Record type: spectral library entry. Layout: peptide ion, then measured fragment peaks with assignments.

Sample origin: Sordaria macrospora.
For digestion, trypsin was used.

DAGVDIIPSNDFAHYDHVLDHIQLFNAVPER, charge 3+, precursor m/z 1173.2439
244.075 41
272.124 25 int. GVD
315.166 26 a4
343.161 48 b4
401.214 57 y3
411.224 15
428.248 10
440.177 33 b5-H2O
456.245 16
458.187 89 b5
472.203 26
526.253 22
543.278 37 a6
553.260 20 b6-H2O
571.270 113 b6
585.287 13
656.360 11 a7
684.355 16 b7
685.360 27 y6
769.326 18
832.429 22 y7
932.391 17
945.491 17
945.785 23
946.125 45
946.472 16
1047.416 53
1073.574 57 y9
1184.473 12
1186.674 15
1187.661 14
1283.547 16
1323.715 108 y11
1325.700 22
1369.643 12
1370.163 17
1396.630 15
1417.675 39 y24²⁺
1438.744 30 y12
1475.697 16
1511.653 59
1551.825 33 y13
1588.761 26
1651.908 11
1787.949 18 y15
1787.974 26
1788.941 44
1902.978 21 y16
2066.057 19 y17
2067.034 19
2203.112 46 y18
2274.137 26 y19
2422.202 65
2434.146 11
2435.108 20
2799.306 21
2817.307 192
2817.346 20 y24-NH3
2835.324 999
2930.389 25 b26-NH3
2948.403 147
3061.508 36
3158.504 23 y27-NH3
P(correct): 0.99

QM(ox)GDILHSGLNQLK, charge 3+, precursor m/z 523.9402
110.067 801
120.081 132
129.102 262 y1-H2O
130.086 182 y1-NH3
136.076 217
139.086 92
147.113 270 y1
166.061 24
167.082 600
171.076 32
175.119 54
178.049 59
195.076 999
201.123 29
225.099 47 int. HS
243.108 34 int. NQ
251.150 99 int. LH
252.099 33
258.145 40 int. SGL
259.074 296 b2-NH3
260.197 82 y2
286.139 158 int. GDI
301.833 35
316.096 85 b3-NH3
320.093 27 int. M(ox)GD
364.234 25 int. ILH
366.140 28
367.125 97
371.230 61 y3-NH3
388.253 29 y3
430.138 119 b4-H2O
431.125 160 b4-NH3
449.253 76
466.274 47
480.212 30
496.784 35 y9-NH3²⁺
500.248 29
502.295 83 y4
506.252 24
508.288 33
509.256 32
518.268 56 precursor-NH3³⁺
536.281 72
543.223 157 b5-H2O
592.308 40
623.311 43
637.300 41
647.314 47
648.361 110
656.306 238 b6-H2O
672.405 260 y6
742.412 29 y7-NH3
750.388 37
751.380 54
759.437 751 y7
863.461 25
872.533 37
878.483 71 y8-H2O
896.499 444 y8
907.446 44
1010.576 41
1036.523 55
1164.543 54 b11-H2O
1294.711 261 y12
P(correct): 0.99

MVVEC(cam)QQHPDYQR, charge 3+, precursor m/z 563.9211
129.066 15
129.102 45
133.043 43 C(cam) immonium
158.100 324
171.148 40 int. VV-CO
175.119 101 y1
178.064 27
199.143 27 int. VV
201.123 75 int. VE-CO
203.121 999 a2
229.118 62 int. VE
231.116 300 b2
244.074 11
257.124 13 int. QQ
272.069 55
289.096 74 int. C(cam)Q
303.177 31 y2
330.184 14 b3
389.148 48 int. VEC(cam)
400.129 48
408.195 10 y6²⁺
417.155 64 int. C(cam)QQ
463.708 12 y7-NH3²⁺
466.241 262 y3
509.189 10
517.208 14 int. VEC(cam)Q
526.217 14
534.233 14
546.198 10 int. EC(cam)QQ
554.211 22 int. C(cam)QQH
581.268 53 y4
607.751 30 y9-NH3²⁺
616.264 115 y9²⁺
645.265 33
655.258 30
661.297 15 y5-NH3
665.242 25
678.320 981 y5
680.786 94 y10²⁺
683.252 41
721.810 14 y11-NH3²⁺
737.303 20
738.327 33
754.330 76
765.308 11
766.299 12
782.322 87
783.316 13
815.380 333 y6
816.373 40
881.377 11
918.485 10
926.401 29 y7-NH3
943.441 123 y7
944.430 14
994.389 37
1053.481 23 y8-H2O
1071.498 81 y8
1214.486 10
1231.529 80 y9
1342.567 82 y10-H2O
1360.542 13
1459.641 313 y11
1558.692 66 y12
P(correct): 0.99

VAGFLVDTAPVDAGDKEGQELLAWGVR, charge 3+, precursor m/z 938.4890
205.097 32 int. GF
213.159 18 int. LV
228.134 141 b3
261.158 17 int. FL
273.160 23
276.134 103 int. AGF
312.155 49 int. PVD
318.181 69 int. GFL
330.181 22
331.209 44 y3
347.207 173 a4
361.223 64
375.202 81 b4
383.193 26 int. APVD
389.217 140 int. AGFL
417.251 25 int. GFLV
443.265 53
460.292 99 a5
488.285 130 b5
517.287 64 y4
555.238 42 int. PVDAGD
587.357 20 b6
588.326 87 y5
683.331 18
701.407 40 y6
702.397 19
814.497 35 y7
943.532 39 y8
961.998 29
1006.016 66 y19²⁺
1006.515 160
1007.002 20
1057.531 46
1071.586 19 y9
1105.551 50 y21-NH3²⁺
1106.033 22
1115.033 93
1128.614 175 y10
1155.088 38
1163.603 109
1164.088 321
1164.570 111
1211.613 20 y23-NH3²⁺
1220.146 42
1220.629 161
1221.114 44
1257.656 145 y11
1294.137 17
1322.674 51
1358.176 19
1385.760 135 y12
1500.742 17
1501.779 22
1501.808 25
1557.817 62 y14
1558.796 76
1628.841 194 y15
1743.869 137 y16
1842.920 20 y17
1938.999 51
1939.982 999 y18
1940.947 16
2112.068 304 y20
2227.096 644 y21
P(correct): 0.99

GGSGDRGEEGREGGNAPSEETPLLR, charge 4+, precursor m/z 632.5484
175.113 76
183.150 21 int. PL-CO
185.092 48 int. PS
198.155 17
211.145 11 int. PL
213.087 23
241.082 13 int. EE-H2O
259.092 17 int. EE
271.177 12 y2-NH3
288.204 52 y2
296.124 44 int. PSE-H2O
314.134 44 int. PSE
401.286 69 y3
443.178 27 int. PSEE
481.313 45 y4-NH3
498.340 939 y4
530.233 11 b6
551.904 10
555.359 43
599.388 348 y5
623.793 28
708.797 18
710.422 93 y6-H2O
716.285 16
728.429 336 y6
730.323 112
744.317 150
827.354 54 b18-NH3²⁺
836.361 28
839.457 60 y7-H2O
845.330 31 b9
857.470 194 y7
886.375 29
886.888 21
891.364 15
891.869 31 b19-NH3²⁺
900.881 83
908.489 14
926.491 116 y8-H2O
936.484 23
944.505 316 y8
950.896 24
951.411 29
954.484 39
955.474 32
956.388 33 b20-NH3²⁺
1001.928 26
1023.537 82 y9-H2O
1041.567 162 y9
1042.548 44
1301.549 81 b14
1387.593 86 a15
1398.584 38
1415.590 765 b15
1440.615 27
1458.634 958 a16
1468.604 84 b16-H2O
1486.624 999 b16
1642.706 76 a18
1652.696 182 b18-H2O
1670.710 195 b18
1799.752 295 b19
1928.801 307 b20
2569.196 10
P(correct): 0.99